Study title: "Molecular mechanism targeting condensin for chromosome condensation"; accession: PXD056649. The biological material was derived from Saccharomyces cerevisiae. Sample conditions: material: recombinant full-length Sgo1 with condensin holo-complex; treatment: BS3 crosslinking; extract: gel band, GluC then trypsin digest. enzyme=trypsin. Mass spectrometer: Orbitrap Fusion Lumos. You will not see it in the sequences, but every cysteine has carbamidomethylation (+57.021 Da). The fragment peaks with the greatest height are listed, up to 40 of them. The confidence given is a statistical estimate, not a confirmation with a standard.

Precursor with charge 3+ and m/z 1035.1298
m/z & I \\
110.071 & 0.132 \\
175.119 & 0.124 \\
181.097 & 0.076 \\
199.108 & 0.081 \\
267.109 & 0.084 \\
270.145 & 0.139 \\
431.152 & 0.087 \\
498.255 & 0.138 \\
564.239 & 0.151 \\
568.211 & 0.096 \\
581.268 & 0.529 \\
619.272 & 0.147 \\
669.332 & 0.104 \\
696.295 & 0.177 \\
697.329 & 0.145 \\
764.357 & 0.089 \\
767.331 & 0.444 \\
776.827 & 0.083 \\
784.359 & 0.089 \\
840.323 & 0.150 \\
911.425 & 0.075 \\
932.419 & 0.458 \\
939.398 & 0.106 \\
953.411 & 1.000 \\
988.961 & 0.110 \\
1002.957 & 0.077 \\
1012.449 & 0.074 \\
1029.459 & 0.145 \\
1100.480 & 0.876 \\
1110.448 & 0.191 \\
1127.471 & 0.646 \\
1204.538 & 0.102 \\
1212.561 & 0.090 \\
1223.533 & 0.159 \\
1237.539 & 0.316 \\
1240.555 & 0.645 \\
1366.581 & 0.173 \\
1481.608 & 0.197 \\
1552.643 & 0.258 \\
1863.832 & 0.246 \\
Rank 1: STVSANHSNNDIPTIADEHFWADNYER (confident)
Modifications: none
Formula: C133H191N39O48
Precursor mass error: -0.9 ppm
Intensity explained: 92%
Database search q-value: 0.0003
Protein's organism: Saccharomyces cerevisiae
Fragment ions: 110.071 [imm(H)], 175.119 [y1], 181.097 [internal-PT-18], 199.108 [internal-PT], 267.109 [internal-EH], 270.145 [b3-18], 431.152 [internal-SNND], 498.255 [internal-PTIAD], 564.239 [b11^2], 581.268 [y4], 619.272 [y9^2], 669.332 [a7], 696.295 [y5], 697.329 [b7], 767.331 [y6], 776.827 [y12^2], 784.359 [b8], 932.419 [y15^2], 953.411 [y7], 988.961 [y16^2], 1012.449 [b10], 1029.459 [parent-17^3], 1100.480 [y8], 1110.448 [b11-17], 1127.471 [b11], 1212.561 [a12], 1223.533 [b12-17], 1237.539 [y9], 1240.555 [b12], 1366.581 [y10], 1481.608 [y11], 1552.643 [y12], 1863.832 [y15]